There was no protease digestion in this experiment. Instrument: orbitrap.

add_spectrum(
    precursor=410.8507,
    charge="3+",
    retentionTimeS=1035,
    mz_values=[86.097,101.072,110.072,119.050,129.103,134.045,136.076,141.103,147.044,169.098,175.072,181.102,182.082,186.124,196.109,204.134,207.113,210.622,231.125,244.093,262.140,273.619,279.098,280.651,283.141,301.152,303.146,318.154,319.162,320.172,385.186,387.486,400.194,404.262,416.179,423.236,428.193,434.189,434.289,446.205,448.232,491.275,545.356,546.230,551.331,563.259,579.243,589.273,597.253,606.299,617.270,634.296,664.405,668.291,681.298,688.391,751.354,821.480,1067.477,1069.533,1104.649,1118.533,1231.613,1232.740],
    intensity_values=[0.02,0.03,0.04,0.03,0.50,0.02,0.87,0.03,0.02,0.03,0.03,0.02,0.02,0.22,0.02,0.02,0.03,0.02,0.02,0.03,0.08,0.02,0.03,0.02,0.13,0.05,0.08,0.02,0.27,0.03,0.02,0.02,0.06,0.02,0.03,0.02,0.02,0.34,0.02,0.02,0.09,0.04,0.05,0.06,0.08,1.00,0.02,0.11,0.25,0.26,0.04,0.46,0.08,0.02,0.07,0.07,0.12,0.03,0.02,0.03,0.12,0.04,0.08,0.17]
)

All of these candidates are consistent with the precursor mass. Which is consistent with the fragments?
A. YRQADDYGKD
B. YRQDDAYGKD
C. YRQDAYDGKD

Choice C, YRQDAYDGKD. Matches (b and y ions) = 8 for A, 8 for B and 11 for C.

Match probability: 99%
Peak identities: 134.045 y1 | 262.140 y2 | 319.162 y3 | 434.189 y4 | 597.253 y5 | 668.291 y6 | 1067.477 y9 | 320.172 b2 | 448.232 b3 | 563.259 b4 | 634.296 b5 | 301.152 y3-H2O | 416.179 y4-H2O | 579.243 y5-H2O | 303.146 b2-NH3 | 546.230 b4-NH3 | 273.619 b4-NH3 2+ | 617.270 b5-NH3 | 606.299 a5 | 186.124 internal GK | 244.093 internal QD | 279.098 internal YD | 400.194 internal RQD | 101.072 Imm-Q | 136.076 Imm-Y
Probably co-isolated: RIFKHFTRK, charge 3, m/z 411.58; its peaks: 404.262 y3 | 545.356 b4 | 551.331 y4 | 688.391 y5